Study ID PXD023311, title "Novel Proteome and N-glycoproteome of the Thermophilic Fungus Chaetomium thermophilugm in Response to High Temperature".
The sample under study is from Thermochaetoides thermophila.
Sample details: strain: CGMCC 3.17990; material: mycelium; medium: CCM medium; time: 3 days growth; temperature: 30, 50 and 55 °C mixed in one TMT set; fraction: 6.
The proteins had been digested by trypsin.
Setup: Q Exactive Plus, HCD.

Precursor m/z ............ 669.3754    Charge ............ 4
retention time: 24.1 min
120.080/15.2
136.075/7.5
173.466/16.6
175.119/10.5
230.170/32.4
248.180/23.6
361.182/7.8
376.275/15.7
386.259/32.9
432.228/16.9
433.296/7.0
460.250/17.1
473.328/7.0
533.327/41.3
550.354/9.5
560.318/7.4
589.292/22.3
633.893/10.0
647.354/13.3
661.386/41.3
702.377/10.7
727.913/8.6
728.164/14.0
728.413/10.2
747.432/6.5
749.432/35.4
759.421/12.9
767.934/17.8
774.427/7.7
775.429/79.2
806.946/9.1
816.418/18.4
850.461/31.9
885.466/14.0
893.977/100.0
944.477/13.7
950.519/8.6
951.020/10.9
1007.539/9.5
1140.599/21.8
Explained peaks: y1 +R 175.119 | y3 +GE 361.182 | y4 +V 460.250 | y5 +E 589.292 | y6 +L 702.377 | y7 +N 816.418 | y8 +Q 944.477 | y10 +PV 1140.599 | y11++ +K(tmt) 749.432 | y12++ +D 806.946 | y13++ +S 850.461 | y14++ +S 893.977 | y15++ +L 950.519 | y16++ +N 1007.539 | b2 +(tmt)-GV 386.259 | b3 +F 533.327 | b4 +Q 661.386 | b5 +N 775.429 | b10++ 767.934 | y14-NH3++ 885.466 | b10-NH3++ 759.421 | a5 747.432 | int. SSDK(tmt) 647.354 | immonium F 120.080 | whole tag 230.170 | y15++ iso1 951.020
Putative peptide: (tmt)-GVFQNLSSDK(tmt)PVQNLEVGER
Chance of being right: 90%
Molecular formula: C111[13C]8H194N30[15N]2O37
Precursor error: +8.7 ppm
Intensity explained: 80%